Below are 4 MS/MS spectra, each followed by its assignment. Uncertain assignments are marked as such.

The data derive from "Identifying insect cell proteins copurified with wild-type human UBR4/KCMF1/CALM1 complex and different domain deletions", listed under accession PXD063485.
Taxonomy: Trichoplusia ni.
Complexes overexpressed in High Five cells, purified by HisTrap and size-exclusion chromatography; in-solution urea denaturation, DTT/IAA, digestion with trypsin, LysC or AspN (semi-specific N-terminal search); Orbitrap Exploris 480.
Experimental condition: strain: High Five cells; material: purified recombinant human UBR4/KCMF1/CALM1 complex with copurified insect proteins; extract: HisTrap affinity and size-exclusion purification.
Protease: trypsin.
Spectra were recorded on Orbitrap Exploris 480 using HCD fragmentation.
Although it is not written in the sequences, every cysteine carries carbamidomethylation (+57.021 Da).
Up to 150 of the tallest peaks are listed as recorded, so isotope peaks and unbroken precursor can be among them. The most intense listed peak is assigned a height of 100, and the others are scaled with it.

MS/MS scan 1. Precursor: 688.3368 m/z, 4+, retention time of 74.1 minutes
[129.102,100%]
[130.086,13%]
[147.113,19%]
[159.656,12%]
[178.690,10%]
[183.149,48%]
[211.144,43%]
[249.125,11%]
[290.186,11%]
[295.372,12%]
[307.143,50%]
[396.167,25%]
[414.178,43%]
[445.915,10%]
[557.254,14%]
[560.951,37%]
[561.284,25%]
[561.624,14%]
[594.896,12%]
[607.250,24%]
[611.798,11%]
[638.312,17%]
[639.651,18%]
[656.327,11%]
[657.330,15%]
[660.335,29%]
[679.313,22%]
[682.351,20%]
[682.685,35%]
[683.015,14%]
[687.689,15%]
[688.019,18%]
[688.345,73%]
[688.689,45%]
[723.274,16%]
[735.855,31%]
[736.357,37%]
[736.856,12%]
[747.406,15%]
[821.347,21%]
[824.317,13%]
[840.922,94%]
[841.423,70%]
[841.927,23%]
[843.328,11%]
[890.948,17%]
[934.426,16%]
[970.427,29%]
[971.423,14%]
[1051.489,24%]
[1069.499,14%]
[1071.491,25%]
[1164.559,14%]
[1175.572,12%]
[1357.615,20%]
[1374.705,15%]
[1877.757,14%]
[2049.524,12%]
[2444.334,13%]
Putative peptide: EFHPDDTKVPIISQAHIDVANDCK picked at isotope +1, probability 90%
Fragment ions:
- y1, 147.113
- y2, 307.143
- y5, 607.250
- y7, 821.347
- y8, 934.426
- y9, 1071.491
- y12, 1357.615
- y12(2+), 679.313
- y13(2+), 735.855
- y15(2+), 840.922
- y15(3+), 560.951
- b3, 414.178
- b8, 970.427
- b9, 1069.499
- y1-H2O, 129.102
- y1-NH3, 130.086
- b3-H2O, 396.167
- b6-H2O, 723.274
- b7-H2O, 824.317
- b9-H2O, 1051.489
- b12-H2O, 1374.705
- a2, 249.125
- internal PI-CO, 183.149
- internal PI, 211.144
- internal PDDTK, 557.254
- internal PDDTKV, 656.327
- y15(3+)+i, 561.284
- y15(3+)+2i, 561.624
- internal PDDTKV+i, 657.330
- y13(2+)+i, 736.357
- y13(2+)+2i, 736.856
- y15(2+)+i, 841.423
- y15(2+)+2i, 841.927
- b8+i, 971.423

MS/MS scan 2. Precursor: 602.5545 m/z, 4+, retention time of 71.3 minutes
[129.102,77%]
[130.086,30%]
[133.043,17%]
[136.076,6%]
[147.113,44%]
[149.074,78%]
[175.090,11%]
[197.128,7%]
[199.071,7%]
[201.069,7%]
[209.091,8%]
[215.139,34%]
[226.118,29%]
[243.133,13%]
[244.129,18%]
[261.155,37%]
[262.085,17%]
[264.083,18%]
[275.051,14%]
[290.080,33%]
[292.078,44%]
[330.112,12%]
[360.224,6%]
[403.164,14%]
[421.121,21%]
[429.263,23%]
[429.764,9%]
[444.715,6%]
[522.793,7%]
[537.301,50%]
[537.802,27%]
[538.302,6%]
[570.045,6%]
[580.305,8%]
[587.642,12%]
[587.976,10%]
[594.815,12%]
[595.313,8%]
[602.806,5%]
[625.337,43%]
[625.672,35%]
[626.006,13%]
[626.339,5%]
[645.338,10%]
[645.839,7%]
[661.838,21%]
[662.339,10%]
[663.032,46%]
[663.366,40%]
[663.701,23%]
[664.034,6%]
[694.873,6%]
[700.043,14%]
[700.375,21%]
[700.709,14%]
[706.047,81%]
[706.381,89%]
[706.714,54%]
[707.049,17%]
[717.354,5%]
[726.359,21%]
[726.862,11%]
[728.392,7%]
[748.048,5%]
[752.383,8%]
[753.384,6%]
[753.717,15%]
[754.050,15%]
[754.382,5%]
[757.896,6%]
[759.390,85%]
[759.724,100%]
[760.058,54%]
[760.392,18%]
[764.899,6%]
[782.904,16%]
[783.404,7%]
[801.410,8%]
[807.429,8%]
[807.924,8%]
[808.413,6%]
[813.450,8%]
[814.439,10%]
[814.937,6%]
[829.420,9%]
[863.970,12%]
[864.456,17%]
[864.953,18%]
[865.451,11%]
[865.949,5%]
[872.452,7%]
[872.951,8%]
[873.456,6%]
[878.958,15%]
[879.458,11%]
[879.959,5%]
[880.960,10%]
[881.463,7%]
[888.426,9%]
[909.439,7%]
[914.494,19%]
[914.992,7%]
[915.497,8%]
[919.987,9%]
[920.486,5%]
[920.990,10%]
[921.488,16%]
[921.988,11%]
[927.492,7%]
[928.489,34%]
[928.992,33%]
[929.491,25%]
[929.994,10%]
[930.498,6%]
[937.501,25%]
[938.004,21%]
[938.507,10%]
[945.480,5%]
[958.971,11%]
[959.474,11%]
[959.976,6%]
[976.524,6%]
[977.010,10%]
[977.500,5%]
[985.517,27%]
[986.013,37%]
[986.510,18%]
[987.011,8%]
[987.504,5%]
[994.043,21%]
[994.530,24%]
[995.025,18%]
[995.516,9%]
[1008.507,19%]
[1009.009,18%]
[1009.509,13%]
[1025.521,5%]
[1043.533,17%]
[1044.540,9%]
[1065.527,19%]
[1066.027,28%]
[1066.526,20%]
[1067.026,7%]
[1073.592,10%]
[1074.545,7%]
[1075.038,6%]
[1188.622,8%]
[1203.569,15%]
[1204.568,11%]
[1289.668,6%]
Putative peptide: MCEIITRDVTN[Deamidated]SELREVVNK, probability 99%
Fragment ions:
- y1, 147.113
- y2, 261.155
- y3, 360.224
- y7(2+), 429.263
- y9, 1073.592
- y9(2+), 537.301
- y10, 1188.622
- y10(2+), 594.815
- y11, 1289.668
- y11(2+), 645.338
- y12(2+), 694.873
- y13(2+), 752.383
- y15(2+), 880.960
- y15(3+), 587.642
- y16(2+), 937.501
- y16(3+), 625.337
- y17(2+), 994.043
- y17(3+), 663.032
- y18(3+), 706.047
- y19(3+), 759.390
- b2, 292.078
- b3, 421.121
- y1-H2O, 129.102
- y1-NH3, 130.086
- y2-NH3, 244.129
- y15-NH3(2+), 872.452
- y16-H2O(2+), 928.489
- a2, 264.083
- internal IT-H2O, 197.128
- internal IT, 215.139
- internal EI, 243.133
- internal CE-CO, 262.085
- internal CE, 290.080
- internal CEI, 403.164
- imm C(cam), 133.043
- y7(2+)+i, 429.764
- y9(2+)+i, 537.802
- y9(2+)+2i, 538.302
- y15(3+)+i, 587.976
- y10(2+)+i, 595.313
- y16(3+)+i, 625.672
- y16(3+)+2i, 626.006
- y16(3+)+3i, 626.339
- y11(2+)+i, 645.839
- y17(3+)+i, 663.366
- y17(3+)+2i, 663.701
- y17(3+)+3i, 664.034
- y18(3+)+i, 706.381
- y18(3+)+2i, 706.714
- y18(3+)+3i, 707.049
- y19(3+)+i, 759.724
- y19(3+)+2i, 760.058
- y19(3+)+3i, 760.392
- y15-NH3(2+)+i, 872.951
- y15-NH3(2+)+2i, 873.456
- y15(2+)+i, 881.463
- y16-H2O(2+)+i, 928.992
- y16-H2O(2+)+2i, 929.491
- y16-H2O(2+)+3i, 929.994
- y16(2+)+i, 938.004
- y16(2+)+2i, 938.507

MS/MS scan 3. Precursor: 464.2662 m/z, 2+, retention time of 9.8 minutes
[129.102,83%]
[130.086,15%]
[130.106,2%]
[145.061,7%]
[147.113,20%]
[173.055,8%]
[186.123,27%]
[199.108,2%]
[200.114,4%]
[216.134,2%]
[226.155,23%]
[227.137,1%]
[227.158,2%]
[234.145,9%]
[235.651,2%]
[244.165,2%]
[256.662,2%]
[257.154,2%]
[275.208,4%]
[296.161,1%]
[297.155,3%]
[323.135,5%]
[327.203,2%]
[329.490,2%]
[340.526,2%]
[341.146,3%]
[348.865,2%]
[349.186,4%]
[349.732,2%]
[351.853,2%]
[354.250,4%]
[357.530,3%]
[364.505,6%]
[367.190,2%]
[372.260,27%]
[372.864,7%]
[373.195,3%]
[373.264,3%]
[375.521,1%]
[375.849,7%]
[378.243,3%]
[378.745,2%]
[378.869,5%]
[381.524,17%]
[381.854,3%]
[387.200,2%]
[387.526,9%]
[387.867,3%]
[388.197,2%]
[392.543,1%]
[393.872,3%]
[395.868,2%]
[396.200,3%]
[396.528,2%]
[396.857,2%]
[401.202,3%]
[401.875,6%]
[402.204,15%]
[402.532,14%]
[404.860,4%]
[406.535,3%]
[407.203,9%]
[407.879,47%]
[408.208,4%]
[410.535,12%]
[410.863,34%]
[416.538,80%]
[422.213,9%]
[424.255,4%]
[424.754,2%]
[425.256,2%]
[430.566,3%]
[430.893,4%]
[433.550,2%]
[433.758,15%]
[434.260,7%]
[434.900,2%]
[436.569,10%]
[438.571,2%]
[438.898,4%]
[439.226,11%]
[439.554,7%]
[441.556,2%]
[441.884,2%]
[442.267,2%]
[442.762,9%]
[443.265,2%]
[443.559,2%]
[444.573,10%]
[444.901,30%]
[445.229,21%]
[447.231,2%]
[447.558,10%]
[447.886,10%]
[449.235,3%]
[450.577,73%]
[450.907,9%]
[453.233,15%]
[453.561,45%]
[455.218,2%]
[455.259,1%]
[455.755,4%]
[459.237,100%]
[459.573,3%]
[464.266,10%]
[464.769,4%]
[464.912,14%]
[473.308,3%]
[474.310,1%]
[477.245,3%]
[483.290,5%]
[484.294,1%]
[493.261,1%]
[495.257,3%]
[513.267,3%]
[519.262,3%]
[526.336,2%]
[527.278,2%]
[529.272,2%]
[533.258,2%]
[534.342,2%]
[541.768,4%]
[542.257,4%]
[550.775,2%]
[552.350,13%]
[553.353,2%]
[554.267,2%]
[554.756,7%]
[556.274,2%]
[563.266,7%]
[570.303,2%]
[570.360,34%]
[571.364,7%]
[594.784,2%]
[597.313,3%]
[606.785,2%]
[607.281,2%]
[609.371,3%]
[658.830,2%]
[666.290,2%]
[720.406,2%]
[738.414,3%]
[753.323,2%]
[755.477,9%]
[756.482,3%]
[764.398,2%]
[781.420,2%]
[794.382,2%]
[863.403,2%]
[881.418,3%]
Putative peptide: [Carbamyl]-EGKPTPKK, probability 35% / something unlisted, probability 65%
Fragment ions:
- y1, 147.113
- y2, 275.208
- y3, 372.260
- y4, 473.308
- y5, 570.360
- y6(2+), 349.732
- y7, 755.477
- y7(2+), 378.243
- b1, 173.055
- b5, 556.274
- b7, 781.420
- y1-H2O, 129.102
- y1-NH3, 130.086
- y3-H2O, 354.250
- y5-H2O, 552.350
- b3-NH3, 341.146
- b7-NH3, 764.398
- a1, 145.061
- precursor-H2O(2+), 455.259
- precursor-NH3(2+), 455.755
- precursor(2+), 464.266
- y1-H2O+i, 130.106
- y3+i, 373.264
- y7(2+)+i, 378.745
- precursor(2+)+i, 464.769
- y4+i, 474.310
- y5-H2O+i, 553.353
- y5+i, 571.364
- y7+i, 756.482

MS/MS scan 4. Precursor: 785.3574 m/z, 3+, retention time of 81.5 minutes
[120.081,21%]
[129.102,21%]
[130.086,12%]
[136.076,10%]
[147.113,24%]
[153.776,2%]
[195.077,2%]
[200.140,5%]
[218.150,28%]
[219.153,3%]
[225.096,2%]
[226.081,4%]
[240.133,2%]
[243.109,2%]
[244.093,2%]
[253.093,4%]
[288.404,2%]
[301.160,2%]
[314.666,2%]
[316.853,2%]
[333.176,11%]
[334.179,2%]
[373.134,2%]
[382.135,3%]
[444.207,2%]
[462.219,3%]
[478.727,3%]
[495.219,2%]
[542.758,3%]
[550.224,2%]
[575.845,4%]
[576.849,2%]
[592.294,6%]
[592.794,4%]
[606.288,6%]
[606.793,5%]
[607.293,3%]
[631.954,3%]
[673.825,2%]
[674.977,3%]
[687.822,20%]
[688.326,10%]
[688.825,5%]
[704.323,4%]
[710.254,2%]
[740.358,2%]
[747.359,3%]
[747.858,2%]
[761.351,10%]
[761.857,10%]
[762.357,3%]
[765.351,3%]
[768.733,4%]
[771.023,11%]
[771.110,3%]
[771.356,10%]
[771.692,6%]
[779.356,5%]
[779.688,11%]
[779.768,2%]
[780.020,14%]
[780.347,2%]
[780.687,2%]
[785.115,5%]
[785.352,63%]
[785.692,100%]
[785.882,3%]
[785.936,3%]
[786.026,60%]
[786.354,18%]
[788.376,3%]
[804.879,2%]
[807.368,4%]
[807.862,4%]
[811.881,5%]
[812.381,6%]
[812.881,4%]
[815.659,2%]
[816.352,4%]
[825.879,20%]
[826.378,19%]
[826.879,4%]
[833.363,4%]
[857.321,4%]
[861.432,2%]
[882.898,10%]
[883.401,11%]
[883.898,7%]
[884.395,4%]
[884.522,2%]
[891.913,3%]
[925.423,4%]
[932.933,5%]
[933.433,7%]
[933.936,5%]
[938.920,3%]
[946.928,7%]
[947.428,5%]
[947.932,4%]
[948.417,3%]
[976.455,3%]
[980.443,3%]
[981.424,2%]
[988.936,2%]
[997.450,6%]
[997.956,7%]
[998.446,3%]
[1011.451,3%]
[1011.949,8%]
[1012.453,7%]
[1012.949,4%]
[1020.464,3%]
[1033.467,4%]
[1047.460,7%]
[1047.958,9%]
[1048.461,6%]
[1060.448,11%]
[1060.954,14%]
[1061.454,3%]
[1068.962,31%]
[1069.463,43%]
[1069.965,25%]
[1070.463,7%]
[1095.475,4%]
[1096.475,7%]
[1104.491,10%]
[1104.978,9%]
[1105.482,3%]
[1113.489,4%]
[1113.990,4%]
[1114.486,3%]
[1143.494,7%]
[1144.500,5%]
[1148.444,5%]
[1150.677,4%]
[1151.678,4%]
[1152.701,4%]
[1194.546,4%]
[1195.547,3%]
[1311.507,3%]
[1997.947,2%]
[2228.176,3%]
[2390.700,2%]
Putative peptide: [Carbamyl]-TGRSRGFCFVYFENQEDAK, probability 40% / something unlisted, probability 60%
Fragment ions:
- y1, 147.113
- y2, 218.150
- y3, 333.176
- y4, 462.219
- y6, 704.323
- y7, 833.363
- y9, 1143.494
- b5(2+), 301.160
- b10(2+), 606.288
- b11(2+), 687.822
- b12(2+), 761.351
- b13(2+), 825.879
- b14(2+), 882.898
- b15(2+), 946.928
- b16(2+), 1011.451
- b17(2+), 1068.962
- y1-H2O, 129.102
- y1-NH3, 130.086
- y2-H2O, 200.140
- y4-H2O, 444.207
- b7-NH3, 788.376
- b8-NH3, 948.417
- b9-NH3, 1095.475
- b10-NH3, 1194.546
- b17-NH3(2+), 1060.448
- precursor-H2O(3+), 779.356
- precursor-NH3(3+), 779.688
- precursor(3+), 785.352
- internal EN-H2O, 226.081
- internal NQ, 243.109
- internal EN, 244.093
- internal QED, 373.134
- imm F, 120.081
- imm Y, 136.076
- y2+i, 219.153
- y3+i, 334.179
- b10(2+)+i, 606.793
- b10(2+)+2i, 607.293
- b11(2+)+i, 688.326
- b11(2+)+2i, 688.825
- b12(2+)+i, 761.857
- b12(2+)+2i, 762.357
- precursor-NH3(3+)+i, 780.020
- precursor-NH3(3+)+2i, 780.347
- precursor-NH3(3+)+3i, 780.687
- precursor(3+)+i, 785.692
- precursor(3+)+2i, 786.026
- precursor(3+)+3i, 786.354
- b13(2+)+i, 826.378
- b13(2+)+2i, 826.879
- b14(2+)+i, 883.401
- b14(2+)+2i, 883.898
- b14(2+)+3i, 884.395
- b15(2+)+i, 947.428
- b15(2+)+2i, 947.932
- b17-NH3(2+)+i, 1060.954
- b17-NH3(2+)+2i, 1061.454
- b17(2+)+i, 1069.463
- b17(2+)+2i, 1069.965
- b17(2+)+3i, 1070.463
- y9+i, 1144.500
- b10-NH3+i, 1195.547